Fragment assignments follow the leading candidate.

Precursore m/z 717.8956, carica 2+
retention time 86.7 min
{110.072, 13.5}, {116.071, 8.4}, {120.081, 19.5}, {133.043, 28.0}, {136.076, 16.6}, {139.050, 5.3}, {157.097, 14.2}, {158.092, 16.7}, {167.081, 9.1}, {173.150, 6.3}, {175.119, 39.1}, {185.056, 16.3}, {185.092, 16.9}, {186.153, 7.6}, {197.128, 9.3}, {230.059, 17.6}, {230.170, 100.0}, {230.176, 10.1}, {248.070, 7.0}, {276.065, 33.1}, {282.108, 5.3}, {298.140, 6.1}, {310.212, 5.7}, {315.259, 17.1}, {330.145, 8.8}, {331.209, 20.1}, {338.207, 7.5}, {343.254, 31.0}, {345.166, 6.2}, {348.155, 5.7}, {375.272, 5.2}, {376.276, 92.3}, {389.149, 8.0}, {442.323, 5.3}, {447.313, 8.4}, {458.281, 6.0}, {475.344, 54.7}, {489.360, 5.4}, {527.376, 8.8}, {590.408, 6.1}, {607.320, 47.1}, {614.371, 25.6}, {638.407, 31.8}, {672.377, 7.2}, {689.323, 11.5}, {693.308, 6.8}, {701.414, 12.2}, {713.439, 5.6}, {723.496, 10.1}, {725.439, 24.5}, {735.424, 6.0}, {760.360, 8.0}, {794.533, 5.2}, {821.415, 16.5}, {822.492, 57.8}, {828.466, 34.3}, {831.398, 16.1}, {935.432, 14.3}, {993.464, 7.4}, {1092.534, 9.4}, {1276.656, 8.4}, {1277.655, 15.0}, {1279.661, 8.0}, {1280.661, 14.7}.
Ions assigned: {"y1": 175.12, "y3": 331.21, "y5": 607.32, "y7": 821.42, "y9": 993.46, "y10": 1092.53, "b1": 343.25, "b2": 442.32, "b4": 614.37, "b5": 713.44, "b6": 828.47, "y1-NH3": 158.09, "a1": 315.26, "F immonium": 120.08, "intact tag": 230.17}
Suggested sequence: (tmt)-LVGDVDFEGVR
ID confidence: 0.99
Other possibilities: nothing close
Monoisotopic mass: 1433.7717 Da
Precursor error: +3.4 ppm
Cleavages seen: 7 of 10
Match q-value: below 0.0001
Protein: Bifunctional methylenetetrahydrofolate dehydrogenase/cyclohydrolase, mitochondrial (MTHFD2, P13995)
Position in protein: 289-299
Organism: Homo sapiens
Order not shown by the fragments: G3-D4, F7-E8, G9-V10
Probable second peptide in the scan: (tmt)-C(cam)GNQAAIM(ox)ELDDTLK(tmt) (3+, m/z 718.37): y1 376.28, y2 489.36, y3 590.41, b4 689.32, b5 760.36, b6 831.40

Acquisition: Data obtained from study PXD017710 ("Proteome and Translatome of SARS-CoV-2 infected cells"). Species of origin: Homo sapiens. Human cells were infected with SARS-CoV-2 and their proteome and translatome were profiled at 2, 6, 10 and 24 hours after infection. Samples were multiplexed with TMT labelling, with a bridge channel of control sample, and the pooled multiplex was fractionated by high-pH reversed-phase chromatography. Conditions of this sample: run type: fraction series; material: cells; fraction: 3. Protease: trypsin. The fragmentation method was HCD, and the measurements were made on Q Exactive HF.